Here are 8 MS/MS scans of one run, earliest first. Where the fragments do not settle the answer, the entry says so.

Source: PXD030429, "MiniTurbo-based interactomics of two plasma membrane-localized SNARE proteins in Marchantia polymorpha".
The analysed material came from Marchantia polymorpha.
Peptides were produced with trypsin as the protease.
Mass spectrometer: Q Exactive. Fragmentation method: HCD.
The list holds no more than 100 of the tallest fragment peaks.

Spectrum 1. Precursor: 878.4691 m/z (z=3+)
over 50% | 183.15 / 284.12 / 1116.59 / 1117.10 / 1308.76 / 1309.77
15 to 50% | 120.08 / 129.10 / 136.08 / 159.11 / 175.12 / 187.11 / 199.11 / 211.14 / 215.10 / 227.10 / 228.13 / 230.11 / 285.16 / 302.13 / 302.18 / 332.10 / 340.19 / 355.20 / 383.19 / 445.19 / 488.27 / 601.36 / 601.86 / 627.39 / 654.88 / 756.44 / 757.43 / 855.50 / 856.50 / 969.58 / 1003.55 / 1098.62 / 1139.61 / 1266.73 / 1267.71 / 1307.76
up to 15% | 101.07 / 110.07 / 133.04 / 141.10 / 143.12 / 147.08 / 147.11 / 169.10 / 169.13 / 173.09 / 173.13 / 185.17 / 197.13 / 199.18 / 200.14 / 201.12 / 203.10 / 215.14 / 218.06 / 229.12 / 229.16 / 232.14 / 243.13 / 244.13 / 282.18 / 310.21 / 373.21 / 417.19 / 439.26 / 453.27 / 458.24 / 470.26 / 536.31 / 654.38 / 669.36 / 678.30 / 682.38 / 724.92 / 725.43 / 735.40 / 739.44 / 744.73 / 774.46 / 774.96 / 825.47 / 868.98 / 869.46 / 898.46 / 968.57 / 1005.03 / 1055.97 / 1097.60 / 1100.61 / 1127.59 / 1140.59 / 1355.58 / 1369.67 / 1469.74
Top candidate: VDSVPEPLVEVVTEPKVEEVPEGR as its M+1 isotope
ID confidence: 0.85
Formula: C116H190N28O41
Ion assignments:
  1117.10 y20++ M+1
  284.12 b3-H2O+
  1116.59 y20++
  302.13 b3+
  1003.55 y18++
  215.10 b2+
  187.11 a2+
  355.20 EPK internal
  383.19 b4-H2O+
  175.12 y1+
  340.19 EPL internal
  1139.61 y10+
  458.24 y4+
  1369.67 y12+
  310.21 PLV internal
  1127.59 b21-H2O++
  898.46 y16++
  232.14 y2+
  439.26 EPLV internal
  536.31 PEPLV internal

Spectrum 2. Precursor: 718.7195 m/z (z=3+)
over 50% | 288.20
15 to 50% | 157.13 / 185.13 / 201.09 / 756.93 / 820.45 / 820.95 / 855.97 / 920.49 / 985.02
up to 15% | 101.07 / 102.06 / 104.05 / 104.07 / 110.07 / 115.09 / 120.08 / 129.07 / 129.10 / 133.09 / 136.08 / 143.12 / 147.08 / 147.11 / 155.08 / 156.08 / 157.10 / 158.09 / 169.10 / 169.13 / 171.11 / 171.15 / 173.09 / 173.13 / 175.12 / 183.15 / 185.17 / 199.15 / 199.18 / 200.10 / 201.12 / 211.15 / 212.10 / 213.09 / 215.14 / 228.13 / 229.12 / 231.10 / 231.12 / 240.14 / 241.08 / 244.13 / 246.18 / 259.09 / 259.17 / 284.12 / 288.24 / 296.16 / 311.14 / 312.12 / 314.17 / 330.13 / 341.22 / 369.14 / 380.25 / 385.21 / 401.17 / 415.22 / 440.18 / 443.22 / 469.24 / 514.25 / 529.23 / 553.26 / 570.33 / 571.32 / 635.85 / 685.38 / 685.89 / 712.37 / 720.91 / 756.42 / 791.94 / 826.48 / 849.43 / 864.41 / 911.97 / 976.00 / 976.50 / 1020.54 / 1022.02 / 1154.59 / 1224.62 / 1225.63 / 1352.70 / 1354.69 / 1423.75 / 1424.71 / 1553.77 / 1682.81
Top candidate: IAEEAGAAAVMALERVPADIR as its M+1 isotope
ID confidence: 0.99
Formula: C92H157N27O30S
Species: Marchantia polymorpha
Ion assignments:
  288.20 y2+
  820.95 y16++ M+1
  820.45 y16++
  185.13 b2+
  855.97 y17++
  157.13 a2+
  920.49 y18++
  756.93 y14++ M+1
  985.02 y19++
  201.09 AE internal
  756.42 y14++
  720.91 y13++
  1020.54 y20++
  175.12 y1+
  314.17 b3+
  330.13 AEE internal
  791.94 y15++
  102.06 imm E
  401.17 AEEA internal
  259.09 EE internal
  173.09 AE-CO internal
  685.89 y12++ M+1
  171.11 AV internal
  241.08 EE-H2O internal
  312.12 AEE-H2O internal
  143.12 AV-CO internal
  976.50 y19-NH3++
  231.10 EE-CO internal
  571.32 y5+
  685.38 y12++
  169.10 PA internal
  570.33 y10++
  635.85 y11++
  101.07 AG-CO internal
  200.10 AGA internal
  201.12 DI-CO internal
  443.22 b4+
  229.12 DI internal
  129.07 AG internal
  231.12 VM internal
  514.25 b5+
  826.48 y7+
  911.97 y18-NH3++
  976.00 y19-H2O++
  158.09 y1-NH3+
  553.26 b6-H2O+
  284.12 PAD internal
  415.22 a4+
  296.16 b3-H2O+
  104.05 imm M

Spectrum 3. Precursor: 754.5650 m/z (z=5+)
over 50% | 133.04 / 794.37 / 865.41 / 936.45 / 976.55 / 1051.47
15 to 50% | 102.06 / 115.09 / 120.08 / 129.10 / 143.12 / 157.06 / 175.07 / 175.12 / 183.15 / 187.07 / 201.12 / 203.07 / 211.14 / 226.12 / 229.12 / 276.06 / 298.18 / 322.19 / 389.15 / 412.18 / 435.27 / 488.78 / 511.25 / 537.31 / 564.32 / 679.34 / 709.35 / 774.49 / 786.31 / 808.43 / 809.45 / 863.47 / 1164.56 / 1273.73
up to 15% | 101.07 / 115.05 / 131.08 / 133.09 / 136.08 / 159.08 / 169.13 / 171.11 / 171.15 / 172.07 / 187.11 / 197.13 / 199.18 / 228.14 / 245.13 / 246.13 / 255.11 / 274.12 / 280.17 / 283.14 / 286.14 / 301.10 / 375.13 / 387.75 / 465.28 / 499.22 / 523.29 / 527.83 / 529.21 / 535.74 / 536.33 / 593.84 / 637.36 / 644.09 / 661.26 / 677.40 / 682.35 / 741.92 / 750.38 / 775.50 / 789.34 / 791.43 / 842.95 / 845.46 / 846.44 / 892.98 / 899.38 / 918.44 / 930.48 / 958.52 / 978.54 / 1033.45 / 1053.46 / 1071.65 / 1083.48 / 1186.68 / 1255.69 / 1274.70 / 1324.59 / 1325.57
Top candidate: SDPVIHTLLPLSPQGEVC[+57.0215]DINGTC[+57.0215]LDAADDELFR as its M+1 isotope
ID confidence: 0.90
Could also be: SDPVIHTLLPLSPQGEVC[+57.0215]DIN[+0.9840]GTC[+57.0215]LDAADDELFR 0.05
Formula: C161H255N43O57S2
Ion assignments (top candidate):
  794.37 y6+
  976.55 b9+
  865.41 y7+
  1051.47 y9+
  133.04 imm C(cam)
  936.45 y8+
  679.34 y5+
  203.07 b2+
  226.12 PQ internal
  175.12 y1+
  298.18 PLS internal
  389.15 EVC[+57.0215] internal
  322.19 y2+
  120.08 imm F
  412.18 PQGE internal
  175.07 a2+
  276.06 C[+57.0215]D internal
  187.07 GE internal
  863.47 b8+
  435.27 y3+
  564.32 y4+
  1164.56 y10+
  1273.73 b12+
  201.12 LS internal
  511.25 PQGEV internal
  211.14 LP internal
  102.06 imm E
  537.31 b10++
  229.12 EV internal
  183.15 LP-CO internal
  488.78 b9++
  159.08 GT internal
  1324.59 y11+
  1186.68 b11+
  845.46 b8-H2O+
  283.14 PQG internal
  246.13 C[+57.0215]L-CO internal
  842.95 b16++
  280.17 PLS-H2O internal
  286.14 GEV internal
  101.07 imm Q
  274.12 C[+57.0215]L internal
  637.36 b12++
  375.13 VC[+57.0215]D internal
  169.13 PV-CO internal
  750.38 b7+
  465.28 IHTL internal
  197.13 PV internal
  228.14 IN internal
  131.08 GT-CO internal
  918.44 y8-H2O+
  172.07 NG internal
  593.84 b11++

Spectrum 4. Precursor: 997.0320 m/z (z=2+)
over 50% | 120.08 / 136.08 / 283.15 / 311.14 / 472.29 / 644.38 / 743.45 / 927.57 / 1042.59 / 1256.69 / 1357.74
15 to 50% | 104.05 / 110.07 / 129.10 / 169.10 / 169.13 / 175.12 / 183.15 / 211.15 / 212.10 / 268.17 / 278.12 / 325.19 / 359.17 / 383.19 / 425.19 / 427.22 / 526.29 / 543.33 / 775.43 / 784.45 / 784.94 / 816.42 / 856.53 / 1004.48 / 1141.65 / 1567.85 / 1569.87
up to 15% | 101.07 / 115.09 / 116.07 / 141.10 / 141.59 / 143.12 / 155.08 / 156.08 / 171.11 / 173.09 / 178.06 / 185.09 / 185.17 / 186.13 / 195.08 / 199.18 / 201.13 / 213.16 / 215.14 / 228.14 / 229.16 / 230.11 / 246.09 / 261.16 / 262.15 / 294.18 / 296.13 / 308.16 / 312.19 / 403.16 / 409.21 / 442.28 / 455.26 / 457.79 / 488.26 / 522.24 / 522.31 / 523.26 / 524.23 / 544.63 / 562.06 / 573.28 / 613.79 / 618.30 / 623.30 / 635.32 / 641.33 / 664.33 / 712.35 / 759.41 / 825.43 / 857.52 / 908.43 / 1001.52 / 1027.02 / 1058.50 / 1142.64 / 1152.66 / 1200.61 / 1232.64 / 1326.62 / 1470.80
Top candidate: FYNPLTDVDALVTAPISR as its M+1 isotope
ID confidence: 0.99
Formula: C91H142N22O28
Ion assignments:
  136.08 imm Y
  120.08 imm F
  644.38 y6+
  283.15 a2+
  1042.59 y10+
  472.29 y4+
  743.45 y7+
  1357.74 y13+
  1256.69 y12+
  311.14 b2+
  927.57 y9+
  425.19 b3+
  543.33 y5+
  183.15 PL-CO internal
  856.53 y8+
  427.22 PLTD internal
  211.15 PL internal
  784.45 y15++
  325.19 NPL internal
  1141.65 y11+
  278.12 YN internal
  169.10 AP internal
  1567.85 y15+
  175.12 y1+
  212.10 NP internal
  526.29 y5-NH3+
  775.43 y15-H2O++
  185.17 LV-CO internal
  215.14 LT internal
  618.30 b5-NH3+
  1470.80 y14+
  294.18 PLT-H2O internal
  455.26 y4-NH3+
  312.19 PLT internal
  141.10 AP-CO internal
  201.13 VT internal
  173.09 TA internal
  213.16 LV internal
  635.32 b5+
  522.24 b4+
  488.26 YNPL internal
  262.15 y2+
  155.08 TA-H2O internal

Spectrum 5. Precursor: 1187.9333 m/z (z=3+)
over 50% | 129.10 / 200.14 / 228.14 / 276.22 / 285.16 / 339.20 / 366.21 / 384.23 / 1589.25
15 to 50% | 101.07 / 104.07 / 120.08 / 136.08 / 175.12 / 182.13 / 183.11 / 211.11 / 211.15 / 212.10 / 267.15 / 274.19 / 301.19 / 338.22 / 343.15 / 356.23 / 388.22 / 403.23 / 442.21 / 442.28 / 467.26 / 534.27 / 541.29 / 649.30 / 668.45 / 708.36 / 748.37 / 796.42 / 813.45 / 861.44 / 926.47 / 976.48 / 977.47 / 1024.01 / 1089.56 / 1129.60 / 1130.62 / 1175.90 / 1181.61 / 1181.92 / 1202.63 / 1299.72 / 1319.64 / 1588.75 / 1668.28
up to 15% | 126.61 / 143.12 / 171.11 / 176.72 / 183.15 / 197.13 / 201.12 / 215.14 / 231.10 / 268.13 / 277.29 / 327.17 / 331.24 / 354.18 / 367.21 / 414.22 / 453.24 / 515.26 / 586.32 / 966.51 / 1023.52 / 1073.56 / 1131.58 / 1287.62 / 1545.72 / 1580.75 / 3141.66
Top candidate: QVGVPNMVVFLNKEDQVDDTELLDLVDMEVR as its M+2 isotope
ID confidence: 0.80
Ion assignments:
  285.16 b3+
  200.14 a2+
  228.14 b2+
  384.23 b4+
  366.21 b4-H2O+
  976.48 y8+
  1089.56 y9+
  356.23 a4+
  343.15 PNM internal
  649.30 y5+
  534.27 y4+
  541.29 PNMVV internal
  211.11 b2-NH3+
  175.12 y1+
  1202.63 y10+
  120.08 imm F
  267.15 b3-H2O+
  748.37 y6+
  442.21 VPNM internal
  101.07 a1+
  274.19 y2+
  708.36 b7-H2O+
  403.23 y3+
  268.13 b3-NH3+

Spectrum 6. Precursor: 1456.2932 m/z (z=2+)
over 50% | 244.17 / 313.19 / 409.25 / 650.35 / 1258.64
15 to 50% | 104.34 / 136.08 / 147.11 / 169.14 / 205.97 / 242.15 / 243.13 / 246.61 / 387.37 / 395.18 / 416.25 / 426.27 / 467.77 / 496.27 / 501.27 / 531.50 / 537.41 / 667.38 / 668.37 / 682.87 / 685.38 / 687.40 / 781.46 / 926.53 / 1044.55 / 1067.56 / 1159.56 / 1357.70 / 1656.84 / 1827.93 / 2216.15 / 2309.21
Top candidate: QLAISTALQSAAVDALVVDDLETGLTAPK as its M+1 isotope
ID confidence: 0.90
Formula: C127H216N32O45
Ion assignments:
  313.19 b3+
  1258.64 y12+
  244.17 y2+
  409.25 b4-NH3+
  242.15 b2+
  1044.55 y10+
  1656.84 y16+
  416.25 y4+
  781.46 b8-NH3+
  668.37 b7-NH3+
  426.27 b4+
  1357.70 y13+
  926.53 b9+
  667.38 b7-H2O+
  1067.56 b11-NH3+
  685.38 b7+
  687.40 y7+
  243.13 LE internal
  496.27 b5-NH3+
  147.11 y1+

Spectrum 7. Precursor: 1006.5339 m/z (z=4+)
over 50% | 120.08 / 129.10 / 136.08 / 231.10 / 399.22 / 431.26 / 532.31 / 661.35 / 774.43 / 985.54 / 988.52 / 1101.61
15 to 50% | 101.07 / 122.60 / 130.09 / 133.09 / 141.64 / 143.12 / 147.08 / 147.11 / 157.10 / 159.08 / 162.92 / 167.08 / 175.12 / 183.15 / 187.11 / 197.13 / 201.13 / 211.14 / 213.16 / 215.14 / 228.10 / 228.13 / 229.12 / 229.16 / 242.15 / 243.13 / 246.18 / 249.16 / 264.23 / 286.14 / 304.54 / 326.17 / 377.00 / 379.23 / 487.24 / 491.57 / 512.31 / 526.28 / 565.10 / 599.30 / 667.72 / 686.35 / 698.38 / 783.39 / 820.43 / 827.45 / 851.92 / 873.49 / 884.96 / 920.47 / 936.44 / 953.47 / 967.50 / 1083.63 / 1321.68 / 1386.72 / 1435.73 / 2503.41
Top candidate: ELLKQSQSAPLSVEEQIATIYTGVNGYLDVLETGQVK as its M+2 isotope
ID confidence: 0.85
Formula: C178H290N44O61
Ion assignments:
  661.35 y6+
  136.08 imm Y
  231.10 ET internal
  985.54 b9+
  1101.61 y10+
  774.43 y7+
  988.52 y9+
  532.31 y5+
  129.10 y1-H2O+
  431.26 y4+
  873.49 y8+
  1321.68 y12+
  147.11 y1+
  130.09 y1-NH3+
  1435.73 y13+
  215.14 a2+
  967.50 b18-H2O++
  820.43 b15++
  243.13 b2+
  1083.63 y10-H2O+
  526.28 PLSVE internal
  229.12 VE internal
  183.15 PL-CO internal
  157.10 GV internal
  827.45 b7+
  101.07 imm Q
  246.18 y2+
  229.16 y2-NH3+
  242.15 QI internal
  211.14 PL internal
  159.08 SA internal
  213.16 VL internal
  228.13 QV internal

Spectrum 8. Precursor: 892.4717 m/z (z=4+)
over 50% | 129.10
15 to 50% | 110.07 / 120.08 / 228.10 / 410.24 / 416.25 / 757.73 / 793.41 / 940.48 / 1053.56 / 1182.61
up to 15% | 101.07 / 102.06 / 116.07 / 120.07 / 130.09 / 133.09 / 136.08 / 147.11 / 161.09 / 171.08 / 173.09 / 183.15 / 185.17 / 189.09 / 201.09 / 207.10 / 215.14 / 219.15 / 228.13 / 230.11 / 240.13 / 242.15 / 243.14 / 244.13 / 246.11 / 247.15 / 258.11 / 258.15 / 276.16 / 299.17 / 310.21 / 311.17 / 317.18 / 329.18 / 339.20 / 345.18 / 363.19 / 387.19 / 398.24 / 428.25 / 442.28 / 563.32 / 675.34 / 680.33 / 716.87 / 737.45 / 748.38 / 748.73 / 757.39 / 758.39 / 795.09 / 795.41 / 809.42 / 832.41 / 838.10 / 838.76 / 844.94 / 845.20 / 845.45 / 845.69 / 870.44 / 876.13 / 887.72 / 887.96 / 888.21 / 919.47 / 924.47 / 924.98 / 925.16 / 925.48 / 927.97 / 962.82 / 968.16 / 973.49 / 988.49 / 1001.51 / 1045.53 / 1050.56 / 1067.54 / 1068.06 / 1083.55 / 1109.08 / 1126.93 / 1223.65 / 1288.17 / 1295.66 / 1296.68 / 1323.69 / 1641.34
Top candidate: STKVFTEQAENLLKEAITEHIELFLFQEEK as its M+2 isotope
ID confidence: 0.90
Formula: C162H254N38O52
Ion assignments:
  129.10 y1-H2O+
  110.07 imm H
  416.25 b4+
  120.08 imm F
  1053.56 y8+
  1182.61 y9+
  757.73 b20+++ M+1
  940.48 y7+
  793.41 b7+
  173.09 AE-CO internal
  1001.51 y25+++
  680.33 y5+
  398.24 b4-H2O+
  845.69 y28++++ M+3
  311.17 KEA-H2O internal
  1050.56 y26+++
  1083.55 y27+++
  189.09 b2+
  147.11 y1+
  845.20 y28++++ M+1
  317.18 b3+
  219.15 VF-CO internal
  887.96 p-NH3++++ M+1
  795.41 b14++
  171.08 b2-H2O+
  276.16 y2+
  838.10 b22+++
  101.07 imm Q
  716.87 y11++
  845.45 y28++++ M+2
  299.17 b3-H2O+
  329.18 KEA internal
  563.32 b5+
  243.14 IE internal
  102.06 imm E
  1109.08 y18++
  161.09 a2+
  988.49 y16++
  844.94 y28++++
  757.39 b20+++
  888.21 p-NH3++++ M+2
  887.72 p-NH3++++
  258.15 y2-H2O+
  795.09 b21+++
  387.19 y3-H2O+
  201.09 AE internal
  230.11 EQ-CO internal
  247.15 VF internal
  215.14 IT internal
  130.09 y1-NH3+
  228.13 NL internal
  258.11 EQ internal